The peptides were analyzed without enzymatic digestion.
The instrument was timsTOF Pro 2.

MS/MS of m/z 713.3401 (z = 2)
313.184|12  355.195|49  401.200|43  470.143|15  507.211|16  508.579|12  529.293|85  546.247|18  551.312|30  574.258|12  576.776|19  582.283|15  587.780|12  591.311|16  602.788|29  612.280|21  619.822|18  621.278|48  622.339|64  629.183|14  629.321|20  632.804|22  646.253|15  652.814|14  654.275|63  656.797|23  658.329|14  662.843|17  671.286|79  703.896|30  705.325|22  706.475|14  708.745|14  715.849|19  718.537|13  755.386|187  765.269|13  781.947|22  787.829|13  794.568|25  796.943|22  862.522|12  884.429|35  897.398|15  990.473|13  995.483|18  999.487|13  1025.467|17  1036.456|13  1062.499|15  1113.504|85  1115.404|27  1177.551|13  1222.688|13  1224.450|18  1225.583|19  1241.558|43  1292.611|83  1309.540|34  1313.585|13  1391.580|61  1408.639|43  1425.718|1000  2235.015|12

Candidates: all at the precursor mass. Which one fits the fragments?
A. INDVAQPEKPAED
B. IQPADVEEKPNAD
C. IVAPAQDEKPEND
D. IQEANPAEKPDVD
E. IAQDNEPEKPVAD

Candidate E, IAQDNEPEKPVAD.

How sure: near certain, 99%
Marked peaks: 313.184 [b3], 355.195 [internal-PEK], 401.200 [y4], 529.293 [y5], 551.312 [internal-PEKPV], 602.788 [b11-17^2+], 612.280 [y11-18^2+], 621.278 [y11^2+], 654.275 [b6-17], 656.797 [y12^2+], 658.329 [y6], 671.286 [b6], 755.386 [y7], 884.429 [y8], 897.398 [b8], 1025.467 [b9], 1113.504 [y10], 1241.558 [y11], 1292.611 [b12]